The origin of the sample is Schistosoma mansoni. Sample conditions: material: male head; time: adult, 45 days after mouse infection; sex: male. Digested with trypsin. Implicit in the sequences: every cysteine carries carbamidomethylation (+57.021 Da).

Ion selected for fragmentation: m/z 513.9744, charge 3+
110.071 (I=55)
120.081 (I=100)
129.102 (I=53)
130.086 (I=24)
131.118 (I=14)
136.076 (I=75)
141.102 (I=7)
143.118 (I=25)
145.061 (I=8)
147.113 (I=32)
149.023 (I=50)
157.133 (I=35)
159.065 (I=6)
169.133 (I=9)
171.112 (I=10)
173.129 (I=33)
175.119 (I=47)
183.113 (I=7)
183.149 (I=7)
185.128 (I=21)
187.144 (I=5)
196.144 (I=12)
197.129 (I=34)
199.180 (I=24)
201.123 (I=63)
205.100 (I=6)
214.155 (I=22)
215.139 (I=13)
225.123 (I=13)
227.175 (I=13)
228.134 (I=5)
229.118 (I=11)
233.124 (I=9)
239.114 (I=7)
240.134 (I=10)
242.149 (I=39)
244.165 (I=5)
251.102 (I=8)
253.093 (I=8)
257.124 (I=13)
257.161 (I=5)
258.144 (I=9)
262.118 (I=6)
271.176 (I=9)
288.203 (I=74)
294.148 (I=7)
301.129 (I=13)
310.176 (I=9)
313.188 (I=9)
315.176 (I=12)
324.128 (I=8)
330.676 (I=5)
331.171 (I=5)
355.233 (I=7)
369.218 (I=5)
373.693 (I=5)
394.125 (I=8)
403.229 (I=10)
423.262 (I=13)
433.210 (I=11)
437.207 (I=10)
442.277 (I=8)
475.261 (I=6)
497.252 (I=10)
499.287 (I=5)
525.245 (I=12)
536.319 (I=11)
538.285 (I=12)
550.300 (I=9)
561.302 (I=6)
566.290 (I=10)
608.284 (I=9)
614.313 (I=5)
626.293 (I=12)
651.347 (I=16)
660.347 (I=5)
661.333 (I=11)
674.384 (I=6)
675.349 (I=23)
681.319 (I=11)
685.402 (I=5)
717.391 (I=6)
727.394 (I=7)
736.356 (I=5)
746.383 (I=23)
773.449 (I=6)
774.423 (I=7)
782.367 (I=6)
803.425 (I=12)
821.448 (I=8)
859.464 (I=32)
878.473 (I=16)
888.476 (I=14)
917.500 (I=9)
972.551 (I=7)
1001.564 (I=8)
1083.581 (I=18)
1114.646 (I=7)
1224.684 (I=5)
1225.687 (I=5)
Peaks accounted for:
ion	m/z
y1 +K	147.113
y6	773.449
y7 +D	888.476
y8 +L	1001.564
y9 +L	1114.646
b2 +LA	185.128
y1-H2O	129.102
y1-NH3	130.086
y2-H2O	257.161
y2-NH3	258.144
y4-NH3	499.287
y10-H2O	1224.684
y10-NH3	1225.687
a2	157.133
Candidate peptides:
1. LALQLLDKEQLQK (confidence 0.90)
Formula: C69H122N18O21; Calculated monoisotopic mass: 1538.9032 Da; Taxon: Schistosoma mansoni